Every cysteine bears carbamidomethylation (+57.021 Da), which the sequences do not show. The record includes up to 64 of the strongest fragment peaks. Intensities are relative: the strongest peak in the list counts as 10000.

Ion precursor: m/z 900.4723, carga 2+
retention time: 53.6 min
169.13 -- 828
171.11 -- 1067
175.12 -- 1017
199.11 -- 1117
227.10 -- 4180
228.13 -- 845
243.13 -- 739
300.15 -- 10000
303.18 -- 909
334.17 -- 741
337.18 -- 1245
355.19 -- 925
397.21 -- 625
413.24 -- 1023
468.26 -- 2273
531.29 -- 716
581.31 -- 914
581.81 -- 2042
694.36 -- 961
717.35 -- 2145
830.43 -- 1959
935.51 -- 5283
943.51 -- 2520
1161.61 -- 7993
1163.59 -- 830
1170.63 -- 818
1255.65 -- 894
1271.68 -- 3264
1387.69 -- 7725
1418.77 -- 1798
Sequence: LGELPEPEPFAAFVQR
Reliability: probable
Precursor error: +2.6 ppm | Share of listed intensity explained: 69% | Bonds covered: 7 of 15 | Observed mass: 1798.930 Da | Residues the ladder does not order: L1-G2, P5-E6, P7-E8, P9-V14
Peak labels: y(1) = 175.12, y(2) = 303.18, y(8) = 935.51, y(8)^2 = 468.26, y(10) = 1161.61, y(10)^2 = 581.31, y(12) = 1387.69, y(12)^2 = 694.36, b(2) = 171.11, b(3) = 300.15, b(4) = 413.24, internal PE-CO = 199.11, internal PE = 227.10, internal VQ = 228.13, internal EL = 243.13, internal GELP = 397.21

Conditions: Material from Amycolatopsis mediterranei S699 was analysed. Conditions of this sample: material: cells. Digestion protease: trypsin. Instrument: Q Exactive.